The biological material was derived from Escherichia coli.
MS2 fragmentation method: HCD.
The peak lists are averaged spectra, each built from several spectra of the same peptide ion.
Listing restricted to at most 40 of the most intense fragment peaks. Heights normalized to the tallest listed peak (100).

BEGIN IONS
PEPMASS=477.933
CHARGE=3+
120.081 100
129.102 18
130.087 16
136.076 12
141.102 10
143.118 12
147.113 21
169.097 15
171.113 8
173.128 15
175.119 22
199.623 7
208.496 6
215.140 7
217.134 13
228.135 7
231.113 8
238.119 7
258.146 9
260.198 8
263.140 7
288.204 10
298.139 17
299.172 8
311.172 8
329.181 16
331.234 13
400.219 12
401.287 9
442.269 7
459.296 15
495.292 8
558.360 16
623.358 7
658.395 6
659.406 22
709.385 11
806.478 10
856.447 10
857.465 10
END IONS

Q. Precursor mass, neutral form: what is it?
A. Mass (neutral) 1430.777 Da, computed as (m/z − 1.00728) × 3.

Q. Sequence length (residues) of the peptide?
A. 14 residues.

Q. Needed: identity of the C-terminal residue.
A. Residue: lysine (K).

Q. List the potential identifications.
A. AGLSPAEFTVQALK (prob. 0.99)

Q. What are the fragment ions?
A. immonium F 120.081; y1-H2O 129.102; y1-NH3 130.087; internal-PA-CO 141.102; internal-GL-CO 143.118; y1 147.113; internal-PA 169.097; internal-GL 171.113; internal-VQ 228.135; internal-GLS 258.146; y2 260.198; internal-PAE 298.139; internal-VQA 299.172; b4-H2O 311.172; b4 329.181; y3 331.234; internal-TVQA 400.219; y4-NH3 442.269; y4 459.296; y5 558.360; y6 659.406; y7 806.478

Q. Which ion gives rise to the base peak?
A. The ion observed at m/z 120.081 is immonium F. It represents the immonium ion of phenylalanine.

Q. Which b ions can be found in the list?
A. b4.

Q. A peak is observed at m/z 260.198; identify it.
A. Identity of m/z 260.198: y2 - the last 2 residues (LK), charge 1+.

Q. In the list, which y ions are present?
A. y1, y2, y3, y4, y5, y6 and y7.